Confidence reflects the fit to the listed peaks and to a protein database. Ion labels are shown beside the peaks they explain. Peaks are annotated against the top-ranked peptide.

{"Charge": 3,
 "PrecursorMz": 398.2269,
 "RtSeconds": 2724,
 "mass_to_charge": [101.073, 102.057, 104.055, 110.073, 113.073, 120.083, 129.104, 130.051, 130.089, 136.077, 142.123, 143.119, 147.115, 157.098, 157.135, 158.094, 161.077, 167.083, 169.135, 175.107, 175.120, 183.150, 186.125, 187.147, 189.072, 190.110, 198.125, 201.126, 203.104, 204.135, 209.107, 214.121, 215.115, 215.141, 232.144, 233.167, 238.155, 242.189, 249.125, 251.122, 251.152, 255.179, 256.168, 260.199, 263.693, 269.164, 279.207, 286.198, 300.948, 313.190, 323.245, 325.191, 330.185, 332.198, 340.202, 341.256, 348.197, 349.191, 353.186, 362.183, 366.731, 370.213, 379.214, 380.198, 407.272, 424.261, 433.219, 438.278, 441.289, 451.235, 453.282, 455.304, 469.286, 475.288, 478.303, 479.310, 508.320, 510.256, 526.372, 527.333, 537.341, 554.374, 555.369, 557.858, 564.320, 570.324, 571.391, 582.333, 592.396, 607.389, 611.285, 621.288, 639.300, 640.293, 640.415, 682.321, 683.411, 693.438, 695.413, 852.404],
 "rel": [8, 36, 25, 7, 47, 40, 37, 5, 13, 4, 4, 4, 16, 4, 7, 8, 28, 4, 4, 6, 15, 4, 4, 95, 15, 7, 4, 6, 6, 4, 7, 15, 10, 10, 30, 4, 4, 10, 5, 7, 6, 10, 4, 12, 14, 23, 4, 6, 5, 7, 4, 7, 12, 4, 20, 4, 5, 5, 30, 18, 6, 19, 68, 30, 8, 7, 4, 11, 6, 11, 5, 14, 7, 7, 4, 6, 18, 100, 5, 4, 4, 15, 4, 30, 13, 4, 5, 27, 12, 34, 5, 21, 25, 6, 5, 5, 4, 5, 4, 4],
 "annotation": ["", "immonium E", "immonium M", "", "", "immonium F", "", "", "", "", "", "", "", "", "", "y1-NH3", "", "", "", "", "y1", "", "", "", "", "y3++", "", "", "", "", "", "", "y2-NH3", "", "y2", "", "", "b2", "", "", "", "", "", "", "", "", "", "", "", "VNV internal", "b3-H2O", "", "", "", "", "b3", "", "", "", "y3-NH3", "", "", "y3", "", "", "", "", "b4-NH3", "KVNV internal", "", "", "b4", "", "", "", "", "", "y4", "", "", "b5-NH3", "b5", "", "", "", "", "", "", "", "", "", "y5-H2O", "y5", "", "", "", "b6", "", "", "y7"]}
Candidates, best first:
- LKVNVEMFGR (confidence 98%)
Molecular formula: C53H89N15O14S; Theoretical neutral mass: 1191.6434 Da; Mass error: +12.9 ppm; Matched intensity: 36%; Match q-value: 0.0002; Source protein: Transcription termination/antitermination protein NusG (nusG, A0AAW9JSK5); Taxon: Carnobacterium maltaromaticum

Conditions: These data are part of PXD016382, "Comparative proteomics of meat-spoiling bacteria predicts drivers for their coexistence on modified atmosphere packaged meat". Recorded for this sample: material: bacterial cells; medium: meat simulation medium; time: exponential growth phase. Protease used: trypsin. Peptides were fragmented with HCD and the spectra were recorded on Q Exactive HF-X.